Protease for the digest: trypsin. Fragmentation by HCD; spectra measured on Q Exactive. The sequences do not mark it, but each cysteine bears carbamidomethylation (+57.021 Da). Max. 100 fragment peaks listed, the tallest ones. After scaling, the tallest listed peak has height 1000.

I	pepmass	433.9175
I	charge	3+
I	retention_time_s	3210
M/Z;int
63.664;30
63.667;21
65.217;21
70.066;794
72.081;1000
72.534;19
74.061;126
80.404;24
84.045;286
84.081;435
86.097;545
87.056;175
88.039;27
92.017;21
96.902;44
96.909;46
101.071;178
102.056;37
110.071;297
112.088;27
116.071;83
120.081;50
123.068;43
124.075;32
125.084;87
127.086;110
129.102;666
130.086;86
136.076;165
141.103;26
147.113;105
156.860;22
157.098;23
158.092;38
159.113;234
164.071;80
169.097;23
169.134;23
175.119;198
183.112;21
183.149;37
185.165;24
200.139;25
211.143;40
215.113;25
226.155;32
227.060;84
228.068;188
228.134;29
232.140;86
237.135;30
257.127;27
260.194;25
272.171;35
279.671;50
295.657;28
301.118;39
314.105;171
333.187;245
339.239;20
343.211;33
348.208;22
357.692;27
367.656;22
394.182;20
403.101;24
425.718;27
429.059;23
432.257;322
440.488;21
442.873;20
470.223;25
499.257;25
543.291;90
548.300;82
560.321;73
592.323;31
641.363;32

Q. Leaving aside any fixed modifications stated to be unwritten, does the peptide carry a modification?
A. No, there is none to report.

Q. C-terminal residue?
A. It is arginine (R).

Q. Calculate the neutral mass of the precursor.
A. Neutral mass: 1298.731 Da; formula: (m/z − 1.00728) × 3.

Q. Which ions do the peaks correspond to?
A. 175.119 y1 +R; 232.140 y2 +G; 333.187 y3 +T; 432.257 y4 +V; 560.321 y5 +Q; 226.155 b2 +KP; 339.239 b3 +L; 641.363 b6 +STN; 158.092 y1-NH3; 215.113 y2-NH3; 543.291 y5-NH3; 183.149 int PL-CO; 200.139 int VQ-CO; 211.143 int PL; 228.134 int VQ; 70.066 immonium P; 72.081 immonium V; 74.061 immonium T; 84.045 immonium Q-NH3; 84.081 immonium K-NH3; 86.097 immonium L/I; 87.056 immonium N; 101.071 immonium Q; 112.088 immonium R-NH3

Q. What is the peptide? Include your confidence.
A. KPLSTNVQVTGR (prob. 0.99)

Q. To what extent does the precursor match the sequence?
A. m/z (calc) = 433.9175; error = 0.0 ppm.